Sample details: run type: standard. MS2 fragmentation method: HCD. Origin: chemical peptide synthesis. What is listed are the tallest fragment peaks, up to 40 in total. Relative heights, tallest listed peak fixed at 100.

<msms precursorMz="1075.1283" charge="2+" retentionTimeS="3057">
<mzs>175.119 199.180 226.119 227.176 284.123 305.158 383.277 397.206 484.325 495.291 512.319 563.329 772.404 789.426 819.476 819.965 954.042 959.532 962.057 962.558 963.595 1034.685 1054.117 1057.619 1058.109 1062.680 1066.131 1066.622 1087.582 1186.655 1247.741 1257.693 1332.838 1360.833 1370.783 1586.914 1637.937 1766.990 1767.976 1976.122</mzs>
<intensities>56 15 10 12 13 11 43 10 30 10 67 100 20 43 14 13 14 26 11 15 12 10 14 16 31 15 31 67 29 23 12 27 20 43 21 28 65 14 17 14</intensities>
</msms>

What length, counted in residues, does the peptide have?
Number of residues: 20.

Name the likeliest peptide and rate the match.
1) LLREPGLLAVQGLPEGLAFR (confidence 0.99)

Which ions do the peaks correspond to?
175.119 is y1, 199.180 is a2, 227.176 is b2, 284.123 is int. EPG, 305.158 is y2-NH3, 383.277 is b3, 397.206 is int. EPGL, 484.325 is a4, 495.291 is b4-NH3, 512.319 is b4, 563.329 is y5, 772.404 is y7-NH3, 789.426 is y7, 819.476 is y16^2, 959.532 is y9, 962.057 is y18^2, 962.558 is y18^2+i, 963.595 is b9, 1062.680 is b10, 1066.131 is prec-H2O^2, 1066.622 is prec-NH3^2, 1087.582 is y10, 1186.655 is y11, 1247.741 is b12, 1257.693 is y12, 1332.838 is a13, 1360.833 is b13, 1370.783 is y13, 1586.914 is b15, 1637.937 is y16, 1766.990 is y17

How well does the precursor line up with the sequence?
The deviation from the calculated m/z of 1075.1282 is +0.1 ppm.

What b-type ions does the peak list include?
b2, b3, b4, b9, b10, b12, b13 and b15.